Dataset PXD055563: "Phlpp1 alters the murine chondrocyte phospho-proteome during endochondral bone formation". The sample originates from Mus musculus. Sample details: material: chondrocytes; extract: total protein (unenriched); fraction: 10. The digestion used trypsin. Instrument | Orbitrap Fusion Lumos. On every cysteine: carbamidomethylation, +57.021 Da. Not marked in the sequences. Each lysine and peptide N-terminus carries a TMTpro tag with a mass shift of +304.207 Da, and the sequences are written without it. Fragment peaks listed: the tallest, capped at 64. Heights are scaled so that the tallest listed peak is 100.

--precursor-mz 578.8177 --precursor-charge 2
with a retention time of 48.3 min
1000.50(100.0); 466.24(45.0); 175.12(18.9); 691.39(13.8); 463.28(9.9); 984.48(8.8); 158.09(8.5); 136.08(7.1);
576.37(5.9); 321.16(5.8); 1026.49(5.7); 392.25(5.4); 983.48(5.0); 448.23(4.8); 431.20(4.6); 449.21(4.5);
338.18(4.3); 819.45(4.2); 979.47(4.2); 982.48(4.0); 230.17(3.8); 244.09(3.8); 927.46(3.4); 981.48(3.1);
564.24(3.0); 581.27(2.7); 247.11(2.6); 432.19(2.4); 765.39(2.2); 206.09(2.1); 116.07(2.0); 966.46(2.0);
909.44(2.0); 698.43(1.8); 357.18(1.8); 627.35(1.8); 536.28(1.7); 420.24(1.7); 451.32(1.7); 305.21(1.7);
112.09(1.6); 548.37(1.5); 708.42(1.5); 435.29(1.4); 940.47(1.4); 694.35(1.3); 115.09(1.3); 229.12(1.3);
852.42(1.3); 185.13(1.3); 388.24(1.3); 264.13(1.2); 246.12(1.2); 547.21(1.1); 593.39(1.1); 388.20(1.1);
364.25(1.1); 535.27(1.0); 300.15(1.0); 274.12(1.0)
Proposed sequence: SALDQYR
ID confidence: 99%
Modifications: only the fixed ones
Calculated monoisotopic mass: 1155.6209 Da
Precursor error: -0.0 ppm
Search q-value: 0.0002
Observed mass: 1155.621 Da
Stretches of unproven order: none
Fragment assignments:
1000.50(100.0) (unknown); 466.24(45.0) (y3); 175.12(18.9) (y1); 691.39(13.8) (b4); 463.28(9.9) (b2); 984.48(8.8) (unknown); 158.09(8.5) (y1-NH3); 136.08(7.1) (imm. Y);
576.37(5.9) (b3); 321.16(5.8) (y2-NH3); 1026.49(5.7) (unknown); 392.25(5.4) (b1); 983.48(5.0) (unknown); 448.23(4.8) (y3-H2O); 431.20(4.6) (unknown); 449.21(4.5) (y3-NH3);
338.18(4.3) (y2); 819.45(4.2) (b5); 979.47(4.2) (unknown); 982.48(4.0) (unknown); 230.17(3.8) (unknown); 244.09(3.8) (internal DQ); 927.46(3.4) (unknown); 981.48(3.1) (unknown);
564.24(3.0) (y4-NH3); 581.27(2.7) (y4); 247.11(2.6) (unknown); 432.19(2.4) (unknown); 765.39(2.2) (y6); 206.09(2.1) (unknown); 116.07(2.0) (unknown); 966.46(2.0) (unknown);
909.44(2.0) (unknown); 698.43(1.8) (unknown); 357.18(1.8) (internal LDQ); 627.35(1.8) (unknown); 536.28(1.7) (unknown); 420.24(1.7) (unknown); 451.32(1.7) (unknown); 305.21(1.7) (tag ion);
112.09(1.6) (imm. R-NH3); 548.37(1.5) (a3); 708.42(1.5) (unknown); 435.29(1.4) (a2); 940.47(1.4) (unknown); 694.35(1.3) (y5); 115.09(1.3) (unknown); 229.12(1.3) (internal LD);
852.42(1.3) (unknown); 185.13(1.3) (internal AL); 388.24(1.3) (unknown); 264.13(1.2) (unknown); 246.12(1.2) (unknown); 547.21(1.1) (unknown); 593.39(1.1) (unknown); 388.20(1.1) (unknown);
364.25(1.1) (a1); 535.27(1.0) (unknown); 300.15(1.0) (internal ALD); 274.12(1.0) (unknown)